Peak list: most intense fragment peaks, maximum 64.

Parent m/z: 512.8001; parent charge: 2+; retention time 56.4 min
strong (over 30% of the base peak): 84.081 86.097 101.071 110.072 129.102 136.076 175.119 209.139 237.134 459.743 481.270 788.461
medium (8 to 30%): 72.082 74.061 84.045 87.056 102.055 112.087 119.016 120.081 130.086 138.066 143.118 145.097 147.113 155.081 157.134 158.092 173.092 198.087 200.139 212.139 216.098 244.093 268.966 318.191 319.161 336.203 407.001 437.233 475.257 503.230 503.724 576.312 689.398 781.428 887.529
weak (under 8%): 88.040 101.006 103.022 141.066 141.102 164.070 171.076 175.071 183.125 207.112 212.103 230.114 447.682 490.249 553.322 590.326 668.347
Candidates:
- HVVITSVNR (almost certain, 99%)
Mass error: +3.0 ppm
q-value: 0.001
Labelled peaks: 72.082 is imm. V | 74.061 is imm. T | 86.097 is imm. L/I | 87.056 is imm. N | 110.072 is imm. H | 112.087 is imm. R-NH3 | 158.092 is y1-NH3 | 175.119 is y1 | 209.139 is a2 | 237.134 is b2 | 318.191 is b3-H2O | 336.203 is b3 | 475.257 is y4 | 576.312 is y5 | 689.398 is y6 | 788.461 is y7 | 887.529 is y8

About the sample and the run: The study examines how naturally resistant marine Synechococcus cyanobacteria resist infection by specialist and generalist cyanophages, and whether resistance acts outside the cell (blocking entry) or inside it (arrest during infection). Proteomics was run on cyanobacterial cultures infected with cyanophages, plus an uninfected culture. The sample: organism: Synechococcus; treatment: cyanophage infection. The peptides result from digestion with trypsin. Fragmentation: HCD; instrument: Q Exactive.